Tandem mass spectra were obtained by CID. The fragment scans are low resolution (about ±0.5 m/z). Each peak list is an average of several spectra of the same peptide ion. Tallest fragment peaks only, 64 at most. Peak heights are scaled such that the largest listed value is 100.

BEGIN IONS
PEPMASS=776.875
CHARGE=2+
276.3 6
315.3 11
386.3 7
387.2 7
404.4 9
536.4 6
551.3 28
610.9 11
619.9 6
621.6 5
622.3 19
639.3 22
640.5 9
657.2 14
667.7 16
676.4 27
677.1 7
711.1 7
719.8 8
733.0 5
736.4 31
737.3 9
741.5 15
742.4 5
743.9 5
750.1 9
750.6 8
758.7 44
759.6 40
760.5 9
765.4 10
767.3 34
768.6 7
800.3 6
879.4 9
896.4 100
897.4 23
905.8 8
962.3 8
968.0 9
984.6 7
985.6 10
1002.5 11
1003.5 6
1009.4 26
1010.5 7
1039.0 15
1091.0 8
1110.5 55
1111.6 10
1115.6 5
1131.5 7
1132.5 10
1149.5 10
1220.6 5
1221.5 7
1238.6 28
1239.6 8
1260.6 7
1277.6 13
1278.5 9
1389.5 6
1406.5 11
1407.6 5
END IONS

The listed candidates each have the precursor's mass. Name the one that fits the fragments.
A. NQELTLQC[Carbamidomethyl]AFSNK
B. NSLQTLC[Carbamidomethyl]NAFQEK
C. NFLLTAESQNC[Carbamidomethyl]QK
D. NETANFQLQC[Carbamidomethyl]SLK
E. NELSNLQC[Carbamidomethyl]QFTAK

NSLQTLC[Carbamidomethyl]NAFQEK, candidate B. Ion types: b and y; matched: 2 for A, 18 for B, 4 for C, 3 for D and 2 for E.

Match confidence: 0.99
Interpreted peaks:
y2: 276.3
b3: 315.3
y3-H2O: 386.3
y3-NH3: 387.2
y3: 404.4
y4: 551.3
y10-H2O++: 610.9
y10++: 619.9
y5: 622.3
b6-H2O: 639.3
y11++: 676.4
y12++: 719.8
y6: 736.4
y6 isotope: 737.3
b7-NH3: 800.3
y7-NH3: 879.4
y7: 896.4
y7 isotope: 897.4
b9-H2O: 984.6
b9: 1002.5
b9 isotope: 1003.5
y8: 1009.4
y8 isotope: 1010.5
y9: 1110.5
y9 isotope: 1111.6
b10-H2O: 1131.5
b10-NH3: 1132.5
b10: 1149.5
y10-H2O: 1220.6
y10-NH3: 1221.5
y10: 1238.6
y10 isotope: 1239.6
b11-NH3: 1260.6
b11: 1277.6
b11 isotope: 1278.5
b12-NH3: 1389.5
b12: 1406.5
b12 isotope: 1407.6